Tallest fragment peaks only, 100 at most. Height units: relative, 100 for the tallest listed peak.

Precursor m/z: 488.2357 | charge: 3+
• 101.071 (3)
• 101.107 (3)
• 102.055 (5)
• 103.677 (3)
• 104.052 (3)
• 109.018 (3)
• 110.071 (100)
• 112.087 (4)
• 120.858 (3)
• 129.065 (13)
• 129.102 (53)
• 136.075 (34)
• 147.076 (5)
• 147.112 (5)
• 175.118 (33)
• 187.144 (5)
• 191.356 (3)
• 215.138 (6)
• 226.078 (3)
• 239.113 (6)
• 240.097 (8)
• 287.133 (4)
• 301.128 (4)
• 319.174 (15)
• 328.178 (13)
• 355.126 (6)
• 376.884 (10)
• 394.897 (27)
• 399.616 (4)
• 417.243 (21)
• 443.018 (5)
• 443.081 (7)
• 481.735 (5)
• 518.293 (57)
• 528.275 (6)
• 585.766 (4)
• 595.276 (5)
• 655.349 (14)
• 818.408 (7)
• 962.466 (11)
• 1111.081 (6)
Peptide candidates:
- KEQDGSYHTLER [99%]
PTMs: none | Theoretical neutral mass: 1461.6848 Da | Share of listed intensity explained: 66% | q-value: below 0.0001 | Protein match: Alanine--tRNA ligase (alaS, A0AA87NP49) | Protein positions: 216-227 | Residues whose order the peaks leave open: K1-D4, G5-S6, L10-E11
Identified fragments: 101.071 immonium Q | 101.107 a1 | 102.055 immonium E | 110.071 immonium H | 112.087 immonium R-17 | 136.075 immonium Y | 175.118 y1 | 187.144 internal TL-28 | 215.138 internal TL | 239.113 internal HT | 287.133 y2-17 | 301.128 internal YH | 319.174 y5-18^2 | 328.178 y5^2 | 417.243 y3 | 481.735 y8^2 | 518.293 y4 | 655.349 y5 | 818.408 y6 | 962.466 y8

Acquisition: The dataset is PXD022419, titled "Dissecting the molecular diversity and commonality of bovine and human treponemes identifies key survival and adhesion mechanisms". Sample details: material: cell pellet. The proteins had been digested by trypsin. Source instrument: Q Exactive.